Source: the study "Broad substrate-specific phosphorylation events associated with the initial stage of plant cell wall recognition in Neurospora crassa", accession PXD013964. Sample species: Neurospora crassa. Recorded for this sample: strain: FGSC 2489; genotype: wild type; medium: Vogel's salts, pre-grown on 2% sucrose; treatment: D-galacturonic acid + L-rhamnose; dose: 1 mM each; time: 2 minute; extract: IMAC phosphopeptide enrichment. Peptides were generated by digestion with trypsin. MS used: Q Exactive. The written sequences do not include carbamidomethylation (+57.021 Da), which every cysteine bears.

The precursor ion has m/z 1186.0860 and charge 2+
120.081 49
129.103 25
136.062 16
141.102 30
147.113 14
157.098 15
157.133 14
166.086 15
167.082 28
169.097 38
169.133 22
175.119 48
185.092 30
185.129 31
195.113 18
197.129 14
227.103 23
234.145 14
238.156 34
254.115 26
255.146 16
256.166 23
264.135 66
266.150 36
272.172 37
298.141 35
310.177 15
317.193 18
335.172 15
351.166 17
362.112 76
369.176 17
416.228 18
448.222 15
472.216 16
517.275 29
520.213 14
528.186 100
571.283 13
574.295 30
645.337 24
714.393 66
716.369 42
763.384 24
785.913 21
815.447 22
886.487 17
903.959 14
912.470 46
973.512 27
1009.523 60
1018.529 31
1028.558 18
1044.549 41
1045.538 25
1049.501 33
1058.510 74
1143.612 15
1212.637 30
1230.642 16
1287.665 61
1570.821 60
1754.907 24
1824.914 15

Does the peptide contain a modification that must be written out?
Yes. Modification entry: phosphorylation on S6.

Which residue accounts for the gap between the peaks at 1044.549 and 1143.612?
The match is valine (V): gap 99.063, residue mass 99.068.

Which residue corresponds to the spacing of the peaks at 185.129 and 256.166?
A residue mass of 71.037, that of alanine (A), matches the observed gap of 71.037.

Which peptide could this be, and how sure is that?
ALAPPS[+79.9663]PSPSVGSVASAVAAGSGTPR, probability 90% or ALAPPSPS[+79.9663]PSVGSVASAVAAGSGTPR, probability 10%
Positional isomers that this scan does not fully resolve.

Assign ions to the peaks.
362.112: internal PPS[+79.9663], 1058.510: y23²⁺, 1287.665: y15, 1570.821: y18, 1009.523: y23-H3PO4²⁺, 175.119: y1, 912.470: y21-H3PO4²⁺, 716.369: y8, 1044.549: y12, 169.097: internal AP, 272.172: y2, 266.150: internal APP, 238.156: b3-H2O, 1049.501: y23-H2O²⁺, 185.129: b2, 1212.637: y14-H2O, 185.092: internal PS, 141.102: internal AP-CO, 574.295: y6, 517.275: y5, 167.082: internal PS-H2O, 973.512: y11, 129.103: internal VG-CO, 1754.907: y20, 645.337: y7, 256.166: b3, 785.913: y18²⁺, 195.113: internal PP, 369.176: internal PSPS, 1230.642: y14, 255.146: y2-NH3, 1143.612: y13, 157.098: internal VG, 157.133: a2

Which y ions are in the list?
y1, y2, y5, y6, y7, y8, y11, y12, y13, y14, y15, y18, y20 and y23.

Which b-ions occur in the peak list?
b2 and b3.

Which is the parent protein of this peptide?
Transcription initiation factor IIE subunit beta (NCU03909, F5HDH6), residues 29 to 54.

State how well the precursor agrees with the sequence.
The m/z calculates to 1186.0863, so the error is -0.3 ppm.